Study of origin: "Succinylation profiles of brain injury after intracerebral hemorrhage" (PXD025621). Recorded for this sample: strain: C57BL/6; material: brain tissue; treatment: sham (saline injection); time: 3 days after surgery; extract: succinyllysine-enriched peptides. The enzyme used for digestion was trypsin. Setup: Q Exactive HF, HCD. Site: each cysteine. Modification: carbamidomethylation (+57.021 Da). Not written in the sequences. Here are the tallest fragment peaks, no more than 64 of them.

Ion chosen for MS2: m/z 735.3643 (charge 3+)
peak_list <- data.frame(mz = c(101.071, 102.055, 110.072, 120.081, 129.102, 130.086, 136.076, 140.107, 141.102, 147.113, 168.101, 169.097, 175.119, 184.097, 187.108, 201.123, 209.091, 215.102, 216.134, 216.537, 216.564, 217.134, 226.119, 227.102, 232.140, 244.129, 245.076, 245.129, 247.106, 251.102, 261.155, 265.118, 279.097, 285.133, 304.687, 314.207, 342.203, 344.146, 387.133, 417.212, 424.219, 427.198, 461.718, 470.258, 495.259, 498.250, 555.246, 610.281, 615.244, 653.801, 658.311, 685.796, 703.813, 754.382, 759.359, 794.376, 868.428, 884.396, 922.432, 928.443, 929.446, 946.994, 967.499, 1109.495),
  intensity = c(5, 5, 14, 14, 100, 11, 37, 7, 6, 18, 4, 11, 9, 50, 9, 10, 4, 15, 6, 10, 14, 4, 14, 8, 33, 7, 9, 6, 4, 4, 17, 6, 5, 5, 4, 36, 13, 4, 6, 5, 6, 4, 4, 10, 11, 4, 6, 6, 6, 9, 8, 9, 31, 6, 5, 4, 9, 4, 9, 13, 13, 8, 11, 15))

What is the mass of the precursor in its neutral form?
By the relation M = (m/z − 1.00728) × 3, M is 2203.071 Da.

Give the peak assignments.
* 147.113 = y1
* 261.155 = y2
* 424.219 = y3
* 495.259 = y4
* 610.281 = y5
* 1109.495 = y9
* 555.246 = y9²⁺
* 794.376 = y13²⁺
* 342.203 = b2
* 470.258 = b3
* 754.382 = b5
* 868.428 = b6
* 967.499 = b7
* 129.102 = y1-H2O
* 130.086 = y1-NH3
* 244.129 = y2-NH3
* 201.123 = a1
* 314.207 = a2
* 387.133 = int. PEC
* 615.244 = int. PECLD
* 101.071 = Q immonium
* 102.055 = E immonium
* 110.072 = H immonium
* 120.081 = F immonium
* 136.076 = Y immonium

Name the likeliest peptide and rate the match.
K(+100.02)LQFHNVKPECLDAYNK - 90%